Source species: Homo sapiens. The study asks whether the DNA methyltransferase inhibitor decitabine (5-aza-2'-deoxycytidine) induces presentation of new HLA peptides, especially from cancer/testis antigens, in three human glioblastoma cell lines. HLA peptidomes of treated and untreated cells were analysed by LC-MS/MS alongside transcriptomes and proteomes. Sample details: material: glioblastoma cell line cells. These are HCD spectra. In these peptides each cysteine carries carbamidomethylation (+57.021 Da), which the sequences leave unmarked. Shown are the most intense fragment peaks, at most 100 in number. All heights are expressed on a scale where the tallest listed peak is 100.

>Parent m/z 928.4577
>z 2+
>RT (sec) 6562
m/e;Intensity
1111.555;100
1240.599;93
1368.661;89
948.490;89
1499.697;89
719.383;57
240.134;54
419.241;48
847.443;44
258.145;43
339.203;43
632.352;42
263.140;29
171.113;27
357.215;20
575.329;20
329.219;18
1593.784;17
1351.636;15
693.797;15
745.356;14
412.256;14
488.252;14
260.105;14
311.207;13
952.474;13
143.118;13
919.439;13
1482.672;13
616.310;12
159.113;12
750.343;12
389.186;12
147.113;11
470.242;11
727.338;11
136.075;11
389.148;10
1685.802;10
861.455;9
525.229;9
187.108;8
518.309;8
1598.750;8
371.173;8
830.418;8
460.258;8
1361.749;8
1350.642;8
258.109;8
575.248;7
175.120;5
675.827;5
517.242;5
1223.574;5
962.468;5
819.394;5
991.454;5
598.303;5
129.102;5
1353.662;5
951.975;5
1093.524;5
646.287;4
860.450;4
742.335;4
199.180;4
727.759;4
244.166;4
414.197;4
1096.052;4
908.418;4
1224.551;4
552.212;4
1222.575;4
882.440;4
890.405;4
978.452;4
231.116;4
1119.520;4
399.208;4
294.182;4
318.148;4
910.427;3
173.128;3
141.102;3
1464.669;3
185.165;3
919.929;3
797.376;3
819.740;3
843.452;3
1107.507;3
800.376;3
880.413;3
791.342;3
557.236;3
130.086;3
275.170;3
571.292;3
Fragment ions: 263.140 -> y2; 419.241 -> y3; 518.309 -> y4; 575.329 -> y5; 632.352 -> y6; 719.383 -> y7; 847.443 -> y8; 948.490 -> y9; 1111.555 -> y10; 1240.599 -> y11; 1368.661 -> y12; 1499.697 -> y13; 750.343 -> y13++; 1598.750 -> y14; 1685.802 -> y15; 171.113 -> b2; 258.145 -> b3; 357.215 -> b4; 488.252 -> b5; 616.310 -> b6; 745.356 -> b7; 908.418 -> b8; 1224.551 -> b11; 1593.784 -> b15; 830.418 -> y8-NH3; 1222.575 -> y11-H2O; 1223.574 -> y11-NH3; 1350.642 -> y12-H2O; 1351.636 -> y12-NH3; 675.827 -> y12-H2O++; 1482.672 -> y13-NH3; 240.134 -> b3-H2O; 339.203 -> b4-H2O; 470.242 -> b5-H2O; 598.303 -> b6-H2O; 727.338 -> b7-H2O; 890.405 -> b8-H2O; 991.454 -> b9-H2O; 1119.520 -> b10-H2O; 143.118 -> a2; 329.219 -> a4; 460.258 -> a5; 919.439 -> parent-H2O++; 159.113 -> internal SV-CO; 187.108 -> internal SV; 231.116 -> internal VM; 258.109 -> internal QE; 260.105 -> internal MQ; 318.148 -> internal SVM; 389.148 -> internal MQE; 389.186 -> internal ASVM; 552.212 -> internal MQEY; 136.075 -> immonium Y
Possible identities: {"VASVMQEYTQSGGVRPF": "99%"}
Chemical formula: C81H126N22O26S
Explained intensity: 83%
Backbone bonds with an ion: 14 of 16
Protein: Proteasome subunit alpha type-2 (PSMA2, P25787)
Protein positions: 114-130
Taxon: Homo sapiens